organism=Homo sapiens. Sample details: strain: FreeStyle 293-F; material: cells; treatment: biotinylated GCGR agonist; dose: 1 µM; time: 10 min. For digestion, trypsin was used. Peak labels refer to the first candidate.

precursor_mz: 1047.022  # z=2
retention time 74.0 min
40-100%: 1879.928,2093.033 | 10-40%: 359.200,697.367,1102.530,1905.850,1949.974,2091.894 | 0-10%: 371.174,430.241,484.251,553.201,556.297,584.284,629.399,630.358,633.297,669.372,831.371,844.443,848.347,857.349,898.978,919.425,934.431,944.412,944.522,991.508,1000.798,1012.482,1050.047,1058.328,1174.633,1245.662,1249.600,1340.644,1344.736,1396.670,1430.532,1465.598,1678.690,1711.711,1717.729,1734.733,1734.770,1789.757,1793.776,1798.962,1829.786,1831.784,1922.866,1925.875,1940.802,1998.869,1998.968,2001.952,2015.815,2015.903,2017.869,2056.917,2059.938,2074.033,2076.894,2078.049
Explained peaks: 359.200: y3, 430.241: y4, 630.358: y6, 1102.530: y10, 1249.600: y11, 1396.670: y12, 1879.928: y16, 584.284: b6, 697.367: b7, 844.443: b8, 991.508: b9, 669.372: a7, 2093.033: p, 371.174: internal PC[+57.0215]I
Plausible peptides:
1. AAAPC[+57.0215]IIFFDELDSLAPSR: 0.90
Molecular formula: C94H145N23O29S
Explained intensity: 45%
Backbone bonds with an ion: 8 of 18
Precursor neutral mass: 2092.029 Da